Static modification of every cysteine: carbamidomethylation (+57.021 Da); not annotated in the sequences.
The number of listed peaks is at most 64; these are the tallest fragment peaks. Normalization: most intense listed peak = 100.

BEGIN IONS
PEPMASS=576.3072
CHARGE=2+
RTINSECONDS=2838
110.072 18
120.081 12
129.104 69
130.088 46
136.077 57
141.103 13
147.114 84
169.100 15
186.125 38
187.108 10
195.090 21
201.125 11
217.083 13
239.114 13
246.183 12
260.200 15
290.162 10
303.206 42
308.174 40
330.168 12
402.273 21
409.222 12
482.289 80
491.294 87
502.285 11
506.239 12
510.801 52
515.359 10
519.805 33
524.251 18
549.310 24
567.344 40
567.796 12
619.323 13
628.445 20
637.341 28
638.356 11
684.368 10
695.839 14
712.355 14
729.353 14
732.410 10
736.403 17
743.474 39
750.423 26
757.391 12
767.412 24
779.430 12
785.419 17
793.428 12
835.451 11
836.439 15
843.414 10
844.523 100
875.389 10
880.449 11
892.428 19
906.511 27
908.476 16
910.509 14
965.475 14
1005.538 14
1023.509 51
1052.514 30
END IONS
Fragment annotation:
ion	m/z
y1	147.11
y2	260.20
y6	779.43
y7	908.48
y8	1023.51
b6	729.35
b7	892.43
y1-18	129.10
y1-17	130.09
b7-17	875.39
p-17^2+	567.80
imm. Y	136.08
Proposed peptides: {"KDELENYLK": 0.99}
PTMs: none; Molecular formula: C51H82N12O18; Monoisotopic mass: 1150.5870 Da; Precursor error: +11.1 ppm; Share of listed intensity explained: 25%; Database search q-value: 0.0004; Precursor neutral mass: 1150.600 Da; Residues the ladder does not order: L4-N6

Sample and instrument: The digest was prepared with trypsin. The instrument in this experiment was Orbitrap Fusion Lumos; ions were fragmented by HCD.